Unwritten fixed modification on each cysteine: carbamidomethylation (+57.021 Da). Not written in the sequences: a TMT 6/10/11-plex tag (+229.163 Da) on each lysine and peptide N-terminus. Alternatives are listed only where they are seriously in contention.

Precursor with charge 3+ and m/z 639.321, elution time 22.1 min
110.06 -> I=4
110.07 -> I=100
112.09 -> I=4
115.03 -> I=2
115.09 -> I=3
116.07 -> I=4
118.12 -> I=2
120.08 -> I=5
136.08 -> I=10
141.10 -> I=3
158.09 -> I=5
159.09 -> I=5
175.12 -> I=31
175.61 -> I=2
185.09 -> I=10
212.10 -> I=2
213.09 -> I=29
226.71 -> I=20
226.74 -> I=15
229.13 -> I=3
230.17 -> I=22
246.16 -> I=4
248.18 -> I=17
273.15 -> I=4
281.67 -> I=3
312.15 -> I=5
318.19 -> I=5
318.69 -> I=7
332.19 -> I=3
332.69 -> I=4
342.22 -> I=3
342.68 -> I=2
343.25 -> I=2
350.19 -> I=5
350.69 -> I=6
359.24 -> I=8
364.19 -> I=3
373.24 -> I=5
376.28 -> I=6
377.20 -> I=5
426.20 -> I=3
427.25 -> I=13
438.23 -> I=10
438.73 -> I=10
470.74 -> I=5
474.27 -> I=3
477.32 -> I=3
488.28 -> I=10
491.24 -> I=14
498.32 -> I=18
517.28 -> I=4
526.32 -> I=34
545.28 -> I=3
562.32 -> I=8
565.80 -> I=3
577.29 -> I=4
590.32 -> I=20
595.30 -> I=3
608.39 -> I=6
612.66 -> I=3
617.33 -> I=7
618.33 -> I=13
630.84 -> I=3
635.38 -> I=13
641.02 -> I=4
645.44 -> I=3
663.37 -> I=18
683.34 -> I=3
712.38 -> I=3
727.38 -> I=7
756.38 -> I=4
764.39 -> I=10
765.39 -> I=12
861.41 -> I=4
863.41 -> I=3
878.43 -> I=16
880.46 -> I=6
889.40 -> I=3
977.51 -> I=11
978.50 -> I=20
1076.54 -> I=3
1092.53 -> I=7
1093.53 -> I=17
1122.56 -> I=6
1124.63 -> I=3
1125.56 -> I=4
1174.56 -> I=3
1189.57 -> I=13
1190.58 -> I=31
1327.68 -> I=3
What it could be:
1. M[Oxidation]NVHPDVNFEELAR	0.99
Formula: C80[13C]4H131N22[15N]O26S
Calculated mass: 1914.9461 Da
Bonds covered: 13 of 13
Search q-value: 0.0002
Observed mass: 1914.941 Da
Annotation: 175.12 y_1; 246.16 y_2; 359.24 y_3; 488.28 y_4; 617.33 y_5; 764.39 y_6; 878.43 y_7; 977.51 y_8; 1092.53 y_9; 1189.57 y_10; 595.30 y_10 2+; 377.20 b_1; 491.24 b_2; 590.32 b_3; 727.38 b_4; 364.19 b_4 2+; 158.09 y_1-NH3; 229.13 y_2-NH3; 342.22 y_3-NH3; 861.41 y_7-NH3; 427.25 b_2-CH4SO; 526.32 b_3-CH4SO; 663.37 b_4-CH4SO; 562.32 a_3; 312.15 int PDV; 426.20 int PDVN; 110.07 immonium H; 112.09 immonium R-NH3; 120.08 immonium F; 230.17 whole tag

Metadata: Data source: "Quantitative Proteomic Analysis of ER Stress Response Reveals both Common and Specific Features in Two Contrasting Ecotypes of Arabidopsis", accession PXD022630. The biological material was derived from Arabidopsis thaliana. Whole 9-day-old seedlings treated 12 h with 5 µg/mL tunicamycin or untreated; urea lysis, TCA precipitation, trypsin digestion, TMT labelling, high-pH reverse-phase fractionation, nanoLC-MS/MS on Q Exactive Plus. Recorded for this sample: material: whole seedlings. Enzymatic digestion was performed using trypsin. MS2 fragmentation method: HCD.